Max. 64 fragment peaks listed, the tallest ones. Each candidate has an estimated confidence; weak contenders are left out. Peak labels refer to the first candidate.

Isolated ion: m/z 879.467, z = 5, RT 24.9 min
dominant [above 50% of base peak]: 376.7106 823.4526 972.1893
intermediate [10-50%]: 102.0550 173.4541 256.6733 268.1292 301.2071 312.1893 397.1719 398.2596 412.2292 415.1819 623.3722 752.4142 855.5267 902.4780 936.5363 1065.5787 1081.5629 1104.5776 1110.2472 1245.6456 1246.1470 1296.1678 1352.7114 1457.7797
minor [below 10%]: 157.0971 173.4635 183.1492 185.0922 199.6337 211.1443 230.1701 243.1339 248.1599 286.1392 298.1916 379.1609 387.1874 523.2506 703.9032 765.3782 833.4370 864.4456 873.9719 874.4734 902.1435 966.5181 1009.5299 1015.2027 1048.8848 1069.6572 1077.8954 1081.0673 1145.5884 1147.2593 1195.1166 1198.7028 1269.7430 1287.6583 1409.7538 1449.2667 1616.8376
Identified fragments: 823.4526 b6; 972.1893 y23(3+); 1065.5787 b8; 1110.2472 y27(3+); 1457.7797 y23(2+); 623.3722 b4; 752.4142 b5; 855.5267 y5; 415.1819 int EPST; 1296.1678 y20(2+); 936.5363 b7; 301.2071 b1; 1246.1470 y19(2+)+i; 902.4780 y21(3+)+i; 268.1292 int PST-H2O; 1352.7114 y21(2+); 398.2596 b2; 102.0550 immonium E; 1081.5629 y16(2+)+i; 1245.6456 y19(2+); 1198.7028 y8; 185.0922 int PS; 211.1443 int PL; 1077.8954 y26(3+); 1069.6572 y7; 874.4734 y13(2+)+i; 864.4456 y20(3+); 1048.8848 y25(3+); 1269.7430 y9; 1449.2667 y23-NH3(2+); 286.1392 int PST; 902.1435 y21(3+); 523.2506 int PPQEA; 1081.0673 y16(2+); 873.9719 y13(2+); 243.1339 int LE; 157.0971 int PS-CO; 183.1492 int PL-CO; 1195.1166 y18(2+); 1015.2027 y24(3+); 1287.6583 y20-NH3(2+); 230.1701 intact tag; 703.9032 y10(2+); 1145.5884 y17(2+)
Assignment: (tmt)-APPQEALEPSTEPLLTTVEEREPENHAETLPEK(tmt)PR
Match probability: 99%
Elemental formula: C186[13C]8H312N48[15N]2O65; Share of listed intensity explained: 67%; Cleavages seen: 23 of 34; Taxon: Homo sapiens; Precursor neutral mass: 4392.299 Da; Order not fixed by the main ion series: P3-Q4, P13-L14, E20-E22, P23-N25, T29-L30, P31-R35

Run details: Origin (species): Homo sapiens. Digestion of the proteins employed trypsin. Fragment spectra were generated by HCD and measured on Orbitrap Fusion.